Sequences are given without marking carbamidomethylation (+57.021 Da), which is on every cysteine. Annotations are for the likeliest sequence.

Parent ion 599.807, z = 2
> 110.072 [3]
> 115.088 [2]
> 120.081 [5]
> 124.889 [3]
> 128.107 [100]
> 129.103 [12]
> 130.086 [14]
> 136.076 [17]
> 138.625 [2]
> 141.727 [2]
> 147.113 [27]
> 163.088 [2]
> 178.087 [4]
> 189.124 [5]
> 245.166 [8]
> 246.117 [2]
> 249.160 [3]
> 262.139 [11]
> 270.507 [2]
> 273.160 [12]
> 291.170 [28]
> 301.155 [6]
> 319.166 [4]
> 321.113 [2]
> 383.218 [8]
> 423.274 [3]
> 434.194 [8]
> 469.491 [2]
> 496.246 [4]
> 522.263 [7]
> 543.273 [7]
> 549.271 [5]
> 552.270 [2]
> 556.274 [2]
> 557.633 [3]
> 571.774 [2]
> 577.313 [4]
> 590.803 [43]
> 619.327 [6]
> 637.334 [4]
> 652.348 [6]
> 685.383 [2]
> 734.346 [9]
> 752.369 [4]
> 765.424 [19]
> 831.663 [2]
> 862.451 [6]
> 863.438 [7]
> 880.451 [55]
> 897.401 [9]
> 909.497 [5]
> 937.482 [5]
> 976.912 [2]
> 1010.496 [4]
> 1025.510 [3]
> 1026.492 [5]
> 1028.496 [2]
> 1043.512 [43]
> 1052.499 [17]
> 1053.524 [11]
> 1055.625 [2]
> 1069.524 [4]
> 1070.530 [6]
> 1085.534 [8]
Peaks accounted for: 147.113 -> y1 +K; 262.139 -> y2 +D; 496.246 -> y4 +SF; 652.348 -> y5 +R; 765.424 -> y6 +L; 383.218 -> y6^2; 880.451 -> y7 +D; 1043.512 -> y8 +Y; 522.263 -> y8^2; 319.166 -> b2 +[Acetyl]-LY; 434.194 -> b3 +D; 937.482 -> b7; 1052.499 -> b8 +D; 129.103 -> y1-18; 130.086 -> y1-17; 862.451 -> y7-18; 863.438 -> y7-17; 1025.510 -> y8-18; 1026.492 -> y8-17; 301.155 -> b2-18; 128.107 -> a1; 291.170 -> a2; 590.803 -> parent-18^2; 120.081 -> Imm-F; 136.076 -> Imm-Y
Putative IDs: {"[Acetyl]-LYDLRSFDK": "almost certain, 99%"}
Elemental formula: C55H83N13O17
Matched intensity: 74%
Residues the ladder does not order: S6-F7

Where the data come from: The biological material was derived from Homo sapiens. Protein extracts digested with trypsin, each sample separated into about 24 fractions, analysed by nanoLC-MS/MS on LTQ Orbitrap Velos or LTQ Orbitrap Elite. Digestion protease: trypsin. Precursors were fragmented using HCD.